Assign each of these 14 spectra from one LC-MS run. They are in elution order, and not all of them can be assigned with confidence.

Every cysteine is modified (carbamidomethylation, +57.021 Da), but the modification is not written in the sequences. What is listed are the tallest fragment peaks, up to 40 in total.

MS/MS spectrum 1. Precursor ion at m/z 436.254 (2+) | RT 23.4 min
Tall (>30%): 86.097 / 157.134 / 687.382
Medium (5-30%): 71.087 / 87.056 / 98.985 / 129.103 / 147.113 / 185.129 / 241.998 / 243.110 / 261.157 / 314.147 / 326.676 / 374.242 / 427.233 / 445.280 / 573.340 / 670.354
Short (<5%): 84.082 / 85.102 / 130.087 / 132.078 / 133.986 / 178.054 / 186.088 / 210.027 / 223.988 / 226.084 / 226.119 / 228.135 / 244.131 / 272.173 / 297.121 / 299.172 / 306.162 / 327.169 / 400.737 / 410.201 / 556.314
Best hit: ALNQAINK (very strong, 99%)
Assigned peaks:
84.082: K-17 immonium
86.097: L/I immonium
87.056: N immonium
129.103: y1-18
130.087: y1-17
147.113: y1
157.134: a2
185.129: b2
228.135: LN internal
243.110: NQ internal
244.131: y2-17
261.157: y2
299.172: b3
314.147: NQA internal
374.242: y3
400.737: y7^2
427.233: b4
445.280: y4
556.314: y5-17
573.340: y5
670.354: y6-17
687.382: y6

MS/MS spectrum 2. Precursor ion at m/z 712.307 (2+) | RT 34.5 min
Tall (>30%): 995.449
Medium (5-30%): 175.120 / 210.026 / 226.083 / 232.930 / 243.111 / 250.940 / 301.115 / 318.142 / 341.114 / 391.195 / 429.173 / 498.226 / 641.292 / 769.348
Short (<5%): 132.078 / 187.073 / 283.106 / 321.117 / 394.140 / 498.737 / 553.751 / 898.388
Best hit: ADNQPEQSYSER (very strong, 99%)
Assigned peaks:
175.120: y1
187.073: b2
243.111: NQ internal
283.106: b3-18
301.115: b3
391.195: y3
429.173: b4
498.226: y8^2
553.751: y9-17^2
641.292: y5
769.348: y6
898.388: y7
995.449: y8

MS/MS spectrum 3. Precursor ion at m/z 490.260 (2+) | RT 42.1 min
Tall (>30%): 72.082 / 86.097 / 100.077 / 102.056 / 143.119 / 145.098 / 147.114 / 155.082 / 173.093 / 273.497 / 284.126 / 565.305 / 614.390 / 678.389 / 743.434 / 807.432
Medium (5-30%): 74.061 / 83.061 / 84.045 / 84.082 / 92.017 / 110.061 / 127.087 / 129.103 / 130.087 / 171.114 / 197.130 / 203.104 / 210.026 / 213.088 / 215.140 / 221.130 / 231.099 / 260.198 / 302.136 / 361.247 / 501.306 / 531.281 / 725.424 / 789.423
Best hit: ATELGM[+15.9949]TLK (very strong, 99%)
Assigned peaks:
74.061: T immonium
84.045: E-18 immonium
84.082: K-17 immonium
86.097: L/I immonium
102.056: E immonium
129.103: y1-18
130.087: y1-17
143.119: LG-28 internal
145.098: a2
147.114: y1
155.082: b2-18
171.114: LG internal
173.093: b2
197.130: TL-18 internal
203.104: TE-28 internal
213.088: TE-18 internal
215.140: TL internal
231.099: TE internal
260.198: y2
284.126: b3-18
302.136: b3
361.247: y3
501.306: y5-64
565.305: y5
614.390: y6-64
678.389: y6
743.434: y7-64
789.423: y7-18
807.432: y7

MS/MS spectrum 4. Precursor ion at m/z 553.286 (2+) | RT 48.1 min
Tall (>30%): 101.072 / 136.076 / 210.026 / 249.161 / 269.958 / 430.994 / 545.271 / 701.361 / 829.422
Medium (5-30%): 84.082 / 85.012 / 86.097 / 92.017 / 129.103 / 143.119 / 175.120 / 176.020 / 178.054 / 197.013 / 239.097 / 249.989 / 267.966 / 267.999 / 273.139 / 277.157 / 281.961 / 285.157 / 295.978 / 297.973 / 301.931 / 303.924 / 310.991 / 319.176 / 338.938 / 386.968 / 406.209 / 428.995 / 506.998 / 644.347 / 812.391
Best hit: YLQGVPEGSR (very strong, 99%)
Assigned peaks:
86.097: L/I immonium
101.072: Q immonium
136.076: Y immonium
175.120: y1
249.161: a2
273.139: y5^2
277.157: b2
285.157: QGV internal
319.176: y3
406.209: y8-18^2
545.271: y5
644.347: y6
701.361: y7
812.391: y8-17
829.422: y8

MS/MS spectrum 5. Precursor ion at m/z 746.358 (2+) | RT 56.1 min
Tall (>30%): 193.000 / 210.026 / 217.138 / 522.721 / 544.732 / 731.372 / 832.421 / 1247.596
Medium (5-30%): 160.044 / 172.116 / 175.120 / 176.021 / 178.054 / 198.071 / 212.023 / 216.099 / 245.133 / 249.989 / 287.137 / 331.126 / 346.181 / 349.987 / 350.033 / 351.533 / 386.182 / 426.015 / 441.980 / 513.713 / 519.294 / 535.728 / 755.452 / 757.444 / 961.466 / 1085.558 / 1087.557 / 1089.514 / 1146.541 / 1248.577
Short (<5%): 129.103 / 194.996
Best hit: MITGQETPDSGSIR (very strong, 99%)
Assigned peaks:
175.120: y1
217.138: a2
245.133: b2
287.137: TGQ internal
346.181: b3
519.294: y5
731.372: y7
832.421: y8
961.466: y9
1089.514: y10
1146.541: y11
1247.596: y12

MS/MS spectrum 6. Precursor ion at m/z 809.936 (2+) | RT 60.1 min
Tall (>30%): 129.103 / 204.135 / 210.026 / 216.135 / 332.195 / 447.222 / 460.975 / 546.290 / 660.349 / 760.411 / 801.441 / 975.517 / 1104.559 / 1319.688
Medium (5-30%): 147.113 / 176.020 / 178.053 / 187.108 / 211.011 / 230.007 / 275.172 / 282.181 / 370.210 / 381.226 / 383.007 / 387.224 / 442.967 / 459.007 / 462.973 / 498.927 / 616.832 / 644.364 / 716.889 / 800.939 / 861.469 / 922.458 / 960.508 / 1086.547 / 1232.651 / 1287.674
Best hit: VSISKENTTIVDGAGK (very strong, 99%)
Assigned peaks:
129.103: y1-18
147.113: y1
187.108: b2
204.135: y2
216.135: SK internal
275.172: y3
282.181: b3-18
332.195: y4
387.224: b4
447.222: y5
546.290: y6
616.832: y12^2
644.364: b6
660.349: y13^2
716.889: y14^2
800.939: parent-18^2
801.441: parent-18^2 isotope
861.469: y9
960.508: b9
975.517: y10
1086.547: y11-18
1104.559: y11
1232.651: y12
1287.674: b12
1319.688: y13

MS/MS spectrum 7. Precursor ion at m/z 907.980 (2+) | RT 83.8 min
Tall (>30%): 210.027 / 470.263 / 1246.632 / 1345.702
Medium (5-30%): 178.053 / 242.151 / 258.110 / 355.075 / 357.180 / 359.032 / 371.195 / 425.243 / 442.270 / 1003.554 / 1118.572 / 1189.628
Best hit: LGAEVVGADASATNIEVAK (strong, 90%)
Assigned peaks:
242.151: b3
258.110: GAE internal
357.180: NIE internal
371.195: b4
442.270: a5
470.263: b5
1003.554: y10
1118.572: y11
1246.632: y13
1345.702: y14

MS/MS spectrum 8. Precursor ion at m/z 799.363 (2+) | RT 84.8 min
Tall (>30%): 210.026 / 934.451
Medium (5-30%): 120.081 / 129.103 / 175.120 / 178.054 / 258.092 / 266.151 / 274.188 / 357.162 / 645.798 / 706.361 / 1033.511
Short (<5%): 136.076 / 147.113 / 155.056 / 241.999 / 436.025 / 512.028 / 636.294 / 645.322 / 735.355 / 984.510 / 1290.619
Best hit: YGSPCVPMPGYDVR (strong, 90%)
Assigned peaks:
136.076: Y immonium
175.120: y1
258.092: PC internal
274.188: y2
357.162: PCV internal
645.798: y11^2
706.361: y6
934.451: y8
1033.511: y9
1290.619: y11

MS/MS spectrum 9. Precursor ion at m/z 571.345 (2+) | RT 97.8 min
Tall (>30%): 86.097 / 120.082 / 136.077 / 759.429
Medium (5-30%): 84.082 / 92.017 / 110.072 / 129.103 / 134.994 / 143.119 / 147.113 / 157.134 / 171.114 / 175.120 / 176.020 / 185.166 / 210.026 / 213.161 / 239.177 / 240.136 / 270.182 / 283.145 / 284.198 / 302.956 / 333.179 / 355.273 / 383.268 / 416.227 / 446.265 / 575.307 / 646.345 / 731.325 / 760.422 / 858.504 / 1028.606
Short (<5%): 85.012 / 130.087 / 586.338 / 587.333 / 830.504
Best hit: LGLVLAEIGEK (very strong, 99%)
Assigned peaks:
84.082: K-17 immonium
86.097: L/I immonium
129.103: y1-18
130.087: y1-17
143.119: a2
147.113: y1
171.114: b2
185.166: LV-28 internal
213.161: LV internal
270.182: GLV internal
284.198: b3
333.179: y3
355.273: a4
383.268: b4
446.265: y4
575.307: y5
646.345: y6
759.429: y7
858.504: y8
1028.606: y10

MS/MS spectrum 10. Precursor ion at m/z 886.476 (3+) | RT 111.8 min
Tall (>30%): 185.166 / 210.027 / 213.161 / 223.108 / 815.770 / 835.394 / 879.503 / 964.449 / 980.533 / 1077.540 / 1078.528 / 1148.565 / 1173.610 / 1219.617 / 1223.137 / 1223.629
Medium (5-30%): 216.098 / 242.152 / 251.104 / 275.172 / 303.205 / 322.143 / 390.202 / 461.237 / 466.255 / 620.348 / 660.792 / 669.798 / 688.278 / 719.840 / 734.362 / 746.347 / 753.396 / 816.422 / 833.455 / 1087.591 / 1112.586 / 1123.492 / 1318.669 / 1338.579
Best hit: LVVGDDVSDPKQGISVANKFVADGVK (weak, 60%)
Assigned peaks:
185.166: a2
213.161: b2
303.205: y3
815.770: y24^3
879.503: y17^2
980.533: y19^2
1087.591: y21^2
1173.610: y23^2
1223.137: y24^2
1223.629: y24^2 isotope
Likely also present: SYAGKIDGDSESQVAAIETCIADGAK (3+), giving b2 251.104, y3 275.172, b3 322.143, y4 390.202, y5 461.237, b6 620.348, y9 964.449, b11 1123.492, y11 1148.565, y13 1318.669

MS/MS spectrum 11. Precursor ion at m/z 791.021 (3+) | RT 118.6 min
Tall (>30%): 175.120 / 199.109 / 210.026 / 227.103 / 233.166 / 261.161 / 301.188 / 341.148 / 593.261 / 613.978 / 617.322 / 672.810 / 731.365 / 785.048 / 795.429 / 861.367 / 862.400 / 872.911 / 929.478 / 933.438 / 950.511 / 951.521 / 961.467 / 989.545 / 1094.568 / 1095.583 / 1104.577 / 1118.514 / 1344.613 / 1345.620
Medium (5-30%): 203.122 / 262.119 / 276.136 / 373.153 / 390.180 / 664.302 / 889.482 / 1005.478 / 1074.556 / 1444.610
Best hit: LFQNFMMDPENAAMNSAFHR (strong, 90%)
Assigned peaks:
175.120: y1
233.166: a2
261.161: b2
341.148: PEN internal
390.180: FQN internal
617.322: y5
664.302: y12-17^2
672.810: y12^2
731.365: y6
861.367: y15^2
862.400: y7
933.438: y8
1118.514: y10
1344.613: y12
1345.620: y12 isotope

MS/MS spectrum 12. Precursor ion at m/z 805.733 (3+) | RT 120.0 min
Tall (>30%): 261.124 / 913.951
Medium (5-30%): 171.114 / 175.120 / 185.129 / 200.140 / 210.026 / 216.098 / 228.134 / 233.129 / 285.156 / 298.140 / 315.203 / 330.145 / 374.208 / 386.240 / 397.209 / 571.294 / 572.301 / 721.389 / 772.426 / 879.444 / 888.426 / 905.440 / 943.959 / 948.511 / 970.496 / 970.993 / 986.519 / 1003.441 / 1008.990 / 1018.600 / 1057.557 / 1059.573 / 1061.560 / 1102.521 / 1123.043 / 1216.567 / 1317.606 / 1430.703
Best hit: AGSPYLPAEVLTNVDHQMSVMR (strong, 90%)
Assigned peaks:
175.120: y1
216.098: b3
298.140: PAE internal
374.208: PYL internal
397.209: PAEV internal
571.294: b6-18
888.426: y7
905.440: y16-17^2
913.951: y16^2
970.496: y17^2
970.993: y17^2 isotope
1003.441: y8
1102.521: y9
1216.567: y10
1317.606: y11
1430.703: y12

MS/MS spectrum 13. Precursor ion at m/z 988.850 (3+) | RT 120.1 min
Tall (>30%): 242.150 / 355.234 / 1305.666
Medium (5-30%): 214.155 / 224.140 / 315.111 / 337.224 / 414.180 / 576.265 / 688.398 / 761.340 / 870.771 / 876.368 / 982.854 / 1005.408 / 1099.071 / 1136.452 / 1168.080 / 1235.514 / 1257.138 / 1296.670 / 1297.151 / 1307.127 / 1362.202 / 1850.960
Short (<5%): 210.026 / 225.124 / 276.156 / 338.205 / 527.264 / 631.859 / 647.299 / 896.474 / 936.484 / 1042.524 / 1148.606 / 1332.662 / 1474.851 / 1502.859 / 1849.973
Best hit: QLIPGCVINVRPIGVLVMEDNAGQDEK (very strong, 99%)
Assigned peaks:
214.155: a2
224.140: b2-18
225.124: b2-17
242.150: b2
276.156: y2
315.111: PGC internal
337.224: b3-18
338.205: b3-17
355.234: b3
414.180: PGCV internal
527.264: PGCVI internal
576.265: y5
647.299: y6
761.340: y7
870.771: y24^3
876.368: y8
982.854: parent-18^3
1005.408: y9
1042.524: y19^2
1099.071: y20^2
1136.452: y10
1148.606: y21^2
1235.514: y11
1257.138: y23^2
1296.670: y24-18^2
1297.151: y24-17^2
1305.666: y24^2
1362.202: y25^2

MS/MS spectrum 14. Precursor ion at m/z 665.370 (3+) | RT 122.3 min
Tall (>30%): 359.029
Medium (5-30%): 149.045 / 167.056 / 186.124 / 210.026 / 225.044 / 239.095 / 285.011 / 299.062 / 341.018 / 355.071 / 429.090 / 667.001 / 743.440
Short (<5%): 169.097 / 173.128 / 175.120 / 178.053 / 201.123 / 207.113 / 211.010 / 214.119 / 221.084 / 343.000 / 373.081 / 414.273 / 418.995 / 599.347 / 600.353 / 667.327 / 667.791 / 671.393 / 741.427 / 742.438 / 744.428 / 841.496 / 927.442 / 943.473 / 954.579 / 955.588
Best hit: NVTVDEVNAVLVAAANGPLK (weak, 60%)
Assigned peaks:
186.124: a2
214.119: b2
414.273: y4
599.347: y6
741.427: y8

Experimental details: For digestion, trypsin was used. Tandem mass spectra were obtained on Q Exactive.